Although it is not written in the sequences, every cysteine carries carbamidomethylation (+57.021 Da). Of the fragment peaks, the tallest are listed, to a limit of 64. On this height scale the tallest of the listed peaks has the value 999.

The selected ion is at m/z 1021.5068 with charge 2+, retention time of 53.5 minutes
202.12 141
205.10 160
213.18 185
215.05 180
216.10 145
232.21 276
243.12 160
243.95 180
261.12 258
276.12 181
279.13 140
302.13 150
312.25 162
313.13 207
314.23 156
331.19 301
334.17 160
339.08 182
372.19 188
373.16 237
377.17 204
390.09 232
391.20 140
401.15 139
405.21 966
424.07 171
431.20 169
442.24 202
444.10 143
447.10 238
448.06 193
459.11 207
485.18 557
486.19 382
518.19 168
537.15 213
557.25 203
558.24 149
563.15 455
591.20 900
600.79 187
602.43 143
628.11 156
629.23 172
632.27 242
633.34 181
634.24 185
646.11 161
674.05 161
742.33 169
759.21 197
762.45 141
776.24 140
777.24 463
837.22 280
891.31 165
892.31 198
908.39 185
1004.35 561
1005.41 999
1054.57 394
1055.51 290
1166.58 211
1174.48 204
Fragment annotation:
y2 +GR	232.21
y3 +V	331.19
y4 +Q	459.11
y9	1054.57
b2 +GF	205.10
b3 +E	334.17
b7	776.24
y2-NH3	215.05
y3-H2O	313.13
y4-NH3	442.24
b4-NH3	431.20
b5-NH3	518.19
b6-NH3	646.11
b7-NH3	759.21
y9 isotope	1055.51
Best candidate: GFENSQLPDFAYTLQVGR
Reliability: strong
Could also be: none
Mass error: +4.2 ppm; Share of listed intensity explained: 20%; Bond coverage: 7 of 17; Source protein: Polyketide synthase PksJ (pksJ, P40806)

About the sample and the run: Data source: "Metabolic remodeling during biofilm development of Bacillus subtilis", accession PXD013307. The sample comes from Bacillus subtilis subsp. subtilis NCIB 3610 = ATCC 6051 = DSM 10. Protease for the digest: trypsin. Fragmentation method: HCD. Expect fragment mass errors of up to 0.5 m/z.